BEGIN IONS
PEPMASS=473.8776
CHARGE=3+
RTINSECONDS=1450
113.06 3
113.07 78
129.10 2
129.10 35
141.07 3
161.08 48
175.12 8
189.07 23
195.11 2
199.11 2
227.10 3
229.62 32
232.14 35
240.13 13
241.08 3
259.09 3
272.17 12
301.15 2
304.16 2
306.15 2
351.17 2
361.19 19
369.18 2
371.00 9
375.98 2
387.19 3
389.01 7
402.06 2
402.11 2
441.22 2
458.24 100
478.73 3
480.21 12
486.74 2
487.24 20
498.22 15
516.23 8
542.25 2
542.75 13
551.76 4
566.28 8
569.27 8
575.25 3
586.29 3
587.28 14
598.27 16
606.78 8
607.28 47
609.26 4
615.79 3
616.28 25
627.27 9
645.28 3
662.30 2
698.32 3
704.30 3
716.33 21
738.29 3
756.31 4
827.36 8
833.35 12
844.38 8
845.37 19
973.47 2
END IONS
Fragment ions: 175.12 y1, 232.14 y2, 361.19 y3, 458.24 y4, 229.62 y4²⁺, 587.28 y5, 716.33 y6, 845.37 y7, 973.47 y8, 487.24 y8²⁺, 551.76 y9²⁺, 616.28 y10²⁺, 189.07 b2, 575.25 b5, 704.30 b6, 833.35 b7, 441.22 y4-NH3, 569.27 y5-H2O, 698.32 y6-H2O, 827.36 y7-H2O, 542.75 y9-H2O²⁺, 607.28 y10-H2O²⁺, 161.08 a2, 199.11 Q[Deamidated]P-CO internal, 227.10 Q[Deamidated]P internal, 241.08 EE-H2O internal, 259.09 EE internal, 369.18 EEK-H2O internal, 387.19 EEK internal, 516.23 EEKE internal
Proposed sequence: GMEEKEEQ[Deamidated]PEGR
Match confidence: 99%
Mods: deamidation on Q8
Chemical formula: C56H90N16O25S
Calculated monoisotopic mass: 1418.5984 Da
Protein's organism: Homo sapiens

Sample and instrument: The sample was sourced from Homo sapiens. Proteins were proteolysed with trypsin. The spectra were recorded with HCD fragmentation.